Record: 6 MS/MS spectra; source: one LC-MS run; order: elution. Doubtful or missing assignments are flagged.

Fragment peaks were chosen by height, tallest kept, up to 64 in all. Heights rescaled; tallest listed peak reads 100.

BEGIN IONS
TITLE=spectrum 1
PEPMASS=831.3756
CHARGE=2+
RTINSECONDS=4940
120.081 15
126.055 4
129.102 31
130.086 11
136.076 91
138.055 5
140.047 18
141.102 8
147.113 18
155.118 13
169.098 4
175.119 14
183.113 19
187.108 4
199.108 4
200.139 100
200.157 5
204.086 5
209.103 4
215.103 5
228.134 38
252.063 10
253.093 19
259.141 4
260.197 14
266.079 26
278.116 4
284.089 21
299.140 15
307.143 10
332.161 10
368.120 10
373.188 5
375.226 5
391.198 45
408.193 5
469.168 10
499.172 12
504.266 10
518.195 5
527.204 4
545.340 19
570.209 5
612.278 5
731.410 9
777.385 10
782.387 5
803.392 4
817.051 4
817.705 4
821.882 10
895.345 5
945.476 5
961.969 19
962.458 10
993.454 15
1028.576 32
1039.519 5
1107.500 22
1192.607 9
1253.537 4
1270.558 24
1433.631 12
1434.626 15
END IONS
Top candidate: NLYYNSEC(cam)IEDIK isolated at M+1 0.90
Peak annotations:
y1-18 129.102
y1-17 130.086
immonium Y 136.076
y1 147.113
a2 200.139
b2 228.134
y2 260.197
int. YN 278.116
b3-18 373.188
y3 375.226
b3 391.198
y4 504.266
int. C(cam)IED 518.195
y6 777.385
prec-18^2 821.882
y8 993.454
y9 1107.500
y10-17 1253.537
y10 1270.558
y11 1433.631
y11 iso1 1434.626

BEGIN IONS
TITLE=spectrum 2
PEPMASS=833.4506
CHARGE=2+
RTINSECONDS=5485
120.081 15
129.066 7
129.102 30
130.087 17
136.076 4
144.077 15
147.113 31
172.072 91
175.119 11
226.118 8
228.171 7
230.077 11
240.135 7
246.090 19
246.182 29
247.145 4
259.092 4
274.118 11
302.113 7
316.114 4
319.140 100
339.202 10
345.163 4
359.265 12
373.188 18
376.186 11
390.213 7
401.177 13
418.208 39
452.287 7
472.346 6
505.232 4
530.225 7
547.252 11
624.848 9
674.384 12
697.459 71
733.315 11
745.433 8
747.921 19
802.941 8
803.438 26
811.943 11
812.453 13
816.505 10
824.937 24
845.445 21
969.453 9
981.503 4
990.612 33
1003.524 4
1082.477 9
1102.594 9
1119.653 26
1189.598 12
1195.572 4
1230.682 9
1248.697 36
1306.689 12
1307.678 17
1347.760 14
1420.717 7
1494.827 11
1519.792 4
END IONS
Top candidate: (carb)-QFVEEGVHPQIIVK 0.90
Peak annotations:
immonium F 120.081
y1-18 129.102
y1-17 130.087
a1 144.077
y1 147.113
b1 172.072
int. PQ 226.118
y2-18 228.171
y2 246.182
int. FV 247.145
int. EE 259.092
b2-17 302.113
int. EEG 316.114
b2 319.140
int. PQI 339.202
y3 359.265
int. FVE 376.186
a3 390.213
b3-17 401.177
b3 418.208
int. PQII 452.287
y4 472.346
int. FVEE 505.232
b4-17 530.225
b4 547.252
y11^2 624.848
y12^2 674.384
y6 697.459
b6 733.315
y13^2 747.921
prec-17^2 824.937
b8 969.453
y9 990.612
y10 1119.653
y11-18 1230.682
y11 1248.697
y12 1347.760
b12 1420.717
y13 1494.827
b13 1519.792

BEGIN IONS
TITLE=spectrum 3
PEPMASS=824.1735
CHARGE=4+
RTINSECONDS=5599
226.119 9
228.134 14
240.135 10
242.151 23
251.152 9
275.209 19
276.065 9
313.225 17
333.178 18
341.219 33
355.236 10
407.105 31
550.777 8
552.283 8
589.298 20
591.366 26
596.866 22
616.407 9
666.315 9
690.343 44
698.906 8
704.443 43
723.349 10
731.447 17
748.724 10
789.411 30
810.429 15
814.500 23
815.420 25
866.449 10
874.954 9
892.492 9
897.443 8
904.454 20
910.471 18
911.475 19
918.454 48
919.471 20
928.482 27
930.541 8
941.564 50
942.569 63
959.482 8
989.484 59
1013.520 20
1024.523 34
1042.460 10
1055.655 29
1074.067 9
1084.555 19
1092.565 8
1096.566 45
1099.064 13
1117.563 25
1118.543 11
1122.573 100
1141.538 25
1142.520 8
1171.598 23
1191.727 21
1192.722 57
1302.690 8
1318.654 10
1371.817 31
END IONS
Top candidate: AKPSATPSSTPAPGAASPATIEALQAEVTQQGEK isolated at M+2 0.90
Peak annotations:
int. APG 226.119
b5^2 228.134
y3 333.178
y5 589.298
y6 690.343
y7 789.411
b19-18^2 815.420
b20^2 874.954
b10-18 910.471
b10-18 iso1 911.475
y8 918.454
b10 928.482
y9 989.484
b12 1096.566
y10 1117.563

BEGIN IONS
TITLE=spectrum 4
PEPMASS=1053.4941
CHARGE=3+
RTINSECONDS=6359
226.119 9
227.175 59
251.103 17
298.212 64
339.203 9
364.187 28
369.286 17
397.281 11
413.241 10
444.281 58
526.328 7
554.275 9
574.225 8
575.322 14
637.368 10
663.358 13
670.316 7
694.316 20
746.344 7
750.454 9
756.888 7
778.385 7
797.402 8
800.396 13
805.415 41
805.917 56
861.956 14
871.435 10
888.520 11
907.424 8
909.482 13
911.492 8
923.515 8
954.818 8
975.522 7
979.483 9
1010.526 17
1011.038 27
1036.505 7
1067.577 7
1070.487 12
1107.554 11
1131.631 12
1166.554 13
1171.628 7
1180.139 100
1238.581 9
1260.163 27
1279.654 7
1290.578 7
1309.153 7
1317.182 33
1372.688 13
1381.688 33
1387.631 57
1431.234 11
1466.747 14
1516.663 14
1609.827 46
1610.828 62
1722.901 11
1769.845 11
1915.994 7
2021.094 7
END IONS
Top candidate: ARPDEAPLEAGMTTSIEPGYYEDGNFGIR isolated at M+2 0.90
Peak annotations:
b11^2 554.275
y6 663.358
b13^2 670.316
y12^2 694.316
y7 778.385
y8 907.424
b9 979.483
y9 1070.487
b11 1107.554
b12 1238.581
y11 1290.578
y12 1387.631
y13 1516.663
b17 1769.845

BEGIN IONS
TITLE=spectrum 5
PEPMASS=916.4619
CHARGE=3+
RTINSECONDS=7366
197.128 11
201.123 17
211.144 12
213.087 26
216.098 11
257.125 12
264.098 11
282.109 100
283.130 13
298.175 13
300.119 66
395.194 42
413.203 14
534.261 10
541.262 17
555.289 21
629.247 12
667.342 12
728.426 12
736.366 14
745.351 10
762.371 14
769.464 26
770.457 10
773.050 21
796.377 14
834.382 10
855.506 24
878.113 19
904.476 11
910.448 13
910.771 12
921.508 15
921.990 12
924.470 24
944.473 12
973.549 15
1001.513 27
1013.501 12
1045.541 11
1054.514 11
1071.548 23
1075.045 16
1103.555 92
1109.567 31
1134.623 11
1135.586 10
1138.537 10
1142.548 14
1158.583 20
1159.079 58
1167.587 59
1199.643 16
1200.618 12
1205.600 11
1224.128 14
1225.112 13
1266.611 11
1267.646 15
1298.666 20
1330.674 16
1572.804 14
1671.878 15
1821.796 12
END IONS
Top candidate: DPSIQGFC(cam)GIVEIMKFKEYSIER isolated at M+1 0.99
Peak annotations:
int. SI 201.123
b2 213.087
b3-18 282.109
int. PSI 298.175
b3 300.119
b4-18 395.194
b4 413.203
b5 541.262
y5 667.342
b7 745.351
y6 796.377
prec-17^3 910.448
y7 924.470
y16^2 1001.513
y8-17 1054.514
y8 1071.548
y17^2 1075.045
y18^2 1103.555
y19-18^2 1158.583
y19-17^2 1159.079
y19^2 1167.587
y9 1199.643
y20^2 1224.128
y21^2 1267.646
y10 1330.674
y12 1572.804
y13 1671.878

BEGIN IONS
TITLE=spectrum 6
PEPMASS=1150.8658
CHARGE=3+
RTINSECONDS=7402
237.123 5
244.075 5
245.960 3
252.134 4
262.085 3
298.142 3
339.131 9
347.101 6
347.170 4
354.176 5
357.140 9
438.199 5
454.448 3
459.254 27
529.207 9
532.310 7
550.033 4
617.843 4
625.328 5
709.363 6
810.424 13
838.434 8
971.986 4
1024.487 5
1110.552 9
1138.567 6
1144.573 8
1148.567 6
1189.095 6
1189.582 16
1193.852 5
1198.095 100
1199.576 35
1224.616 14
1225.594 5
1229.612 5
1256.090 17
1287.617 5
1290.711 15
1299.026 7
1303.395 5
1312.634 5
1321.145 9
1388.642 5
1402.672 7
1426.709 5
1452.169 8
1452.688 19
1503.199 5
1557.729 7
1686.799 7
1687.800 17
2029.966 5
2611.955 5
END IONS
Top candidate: GEC(cam)TVTYEDPPTASAAIEWFNGKDFMGQSIK isolated at M+1 0.70; or GEC(cam)TVTYEDPPTASAAIEWFN(deam)GKDFMGQSIK 0.20
Peak annotations (best match):
int. C(cam)T-18 244.075
int. C(cam)T 262.085
b3 347.101
b5-18 529.207
y5 532.310
y7 810.424
y10 1110.552
y22-18^2 1189.095
y22-17^2 1189.582
y22^2 1198.095
y11 1224.616
y26^2 1452.169
y13 1557.729
y14 1686.799
y30-18^2 1687.800

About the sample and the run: The analysed material came from Nematostella vectensis. Proteins were proteolysed with trypsin. Tandem mass spectra were obtained on Q Exactive by means of HCD fragmentation.